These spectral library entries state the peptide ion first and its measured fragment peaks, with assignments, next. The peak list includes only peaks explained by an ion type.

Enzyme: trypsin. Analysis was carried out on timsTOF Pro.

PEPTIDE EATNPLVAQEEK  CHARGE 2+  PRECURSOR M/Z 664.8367
276.153 16 y2
284.121 19 b3-H2O
381.247 22 internal PLVA
387.186 22 y3-H2O
398.168 56 b4-H2O
405.197 33 y3
416.174 28 b4
458.185 15 internal AQEE
495.217 33 b5-H2O
496.201 54 b5-NH3
513.232 27 b5
515.248 29 y4-H2O
516.227 51 y4-NH3
533.259 55 y4
556.296 26 y10-NH3^2
586.282 34 y5-H2O
600.307 13 y11^2
604.292 432 y5
608.302 36 b6-H2O
609.286 31 b6-NH3
638.348 51 internal PLVAQE
685.346 27 y6-H2O
686.338 18 y6-NH3
703.360 328 y6
707.373 13 b7-H2O
725.389 13 b7
816.444 140 y7
896.490 43 y8-NH3
913.496 999 y8
1027.535 162 y9
1128.589 64 y10
Certainty: 0.99